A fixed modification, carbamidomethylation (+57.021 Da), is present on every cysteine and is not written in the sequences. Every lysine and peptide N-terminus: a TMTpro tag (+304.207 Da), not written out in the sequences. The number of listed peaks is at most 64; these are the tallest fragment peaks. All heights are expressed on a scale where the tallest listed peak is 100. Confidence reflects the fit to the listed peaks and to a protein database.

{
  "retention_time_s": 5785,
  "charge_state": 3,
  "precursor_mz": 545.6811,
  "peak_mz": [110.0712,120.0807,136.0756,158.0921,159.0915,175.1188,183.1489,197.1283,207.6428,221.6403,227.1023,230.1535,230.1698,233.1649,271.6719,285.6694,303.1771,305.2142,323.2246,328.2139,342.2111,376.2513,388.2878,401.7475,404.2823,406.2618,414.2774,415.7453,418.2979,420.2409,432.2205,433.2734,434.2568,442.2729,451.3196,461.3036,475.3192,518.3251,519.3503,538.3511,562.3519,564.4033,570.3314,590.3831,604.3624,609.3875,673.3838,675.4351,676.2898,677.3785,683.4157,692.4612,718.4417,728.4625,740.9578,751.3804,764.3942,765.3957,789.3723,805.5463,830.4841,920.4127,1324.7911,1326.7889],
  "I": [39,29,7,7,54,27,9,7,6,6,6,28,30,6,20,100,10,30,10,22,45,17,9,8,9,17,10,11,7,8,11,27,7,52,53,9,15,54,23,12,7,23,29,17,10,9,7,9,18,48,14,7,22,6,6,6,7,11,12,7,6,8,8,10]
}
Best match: HQLFLQLK
ID confidence: 0.99
Elemental formula: C65[13C]14H129N15[15N]4O17
Organism: Homo sapiens
Measured neutral mass: 1634.021 Da
Order not fixed by the main ion series: none
Annotation: 285.6694 is b2^2, 451.3196 is y1, 442.2729 is b1, 342.2111 is b3^2, 110.0712 is Imm-H, 305.2142 is cleaved tag, 570.3314 is b2, 120.0807 is Imm-F, 564.4033 is y2, 683.4157 is b3, 415.7453 is b4^2, 414.2774 is a1, 675.4351 is y3-NH3, 692.4612 is y3, 805.5463 is y4, 221.6403 is b1^2, 830.4841 is b4

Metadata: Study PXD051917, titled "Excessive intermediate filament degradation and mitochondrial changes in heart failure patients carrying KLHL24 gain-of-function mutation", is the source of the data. The material is from Homo sapiens. Enzymatic digestion was performed using trypsin. Instrument = Orbitrap Exploris 480; fragmentation = HCD.